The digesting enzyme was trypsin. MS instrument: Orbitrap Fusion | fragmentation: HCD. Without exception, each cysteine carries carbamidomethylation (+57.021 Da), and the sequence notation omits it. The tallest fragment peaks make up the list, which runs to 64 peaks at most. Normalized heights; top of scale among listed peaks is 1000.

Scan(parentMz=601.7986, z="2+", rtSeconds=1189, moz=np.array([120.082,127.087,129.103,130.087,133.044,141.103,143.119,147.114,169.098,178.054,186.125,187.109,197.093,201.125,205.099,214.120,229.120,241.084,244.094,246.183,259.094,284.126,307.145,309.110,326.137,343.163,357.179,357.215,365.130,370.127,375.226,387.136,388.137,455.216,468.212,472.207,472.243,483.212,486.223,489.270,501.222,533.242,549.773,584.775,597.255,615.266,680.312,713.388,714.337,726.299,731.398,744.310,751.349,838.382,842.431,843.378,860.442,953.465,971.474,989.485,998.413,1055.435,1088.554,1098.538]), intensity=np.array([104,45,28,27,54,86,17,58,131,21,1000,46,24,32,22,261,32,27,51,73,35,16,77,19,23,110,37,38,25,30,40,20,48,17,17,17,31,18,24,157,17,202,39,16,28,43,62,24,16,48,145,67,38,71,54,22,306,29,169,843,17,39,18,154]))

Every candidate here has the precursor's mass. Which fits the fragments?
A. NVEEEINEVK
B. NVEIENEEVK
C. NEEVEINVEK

A - NVEEEINEVK. How many b and y ions match? 12 for A, 8 for B and 8 for C.

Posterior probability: 0.99
Assignments: 129.103 = y1-H2O, 130.087 = y1-NH3, 147.114 = y1, 186.125 = a2, 197.093 = b2-NH3, 201.125 = int. VE-CO, 214.120 = b2, 229.120 = int. VE, 241.084 = int. EE-H2O, 244.094 = int. NE, 246.183 = y2, 259.094 = int. EE, 326.137 = b3-NH3, 343.163 = b3, 357.179 = int. EIN, 357.215 = y3-H2O, 370.127 = int. EEE-H2O, 375.226 = y3, 388.137 = int. EEE, 472.207 = b4, 472.243 = y4-NH3, 486.223 = int. EEIN, 489.270 = y4, 501.222 = int. EEEI, 713.388 = y6-H2O, 714.337 = b6, 731.398 = y6, 842.431 = y7-H2O, 860.442 = y7, 971.474 = y8-H2O, 989.485 = y8, 1088.554 = y9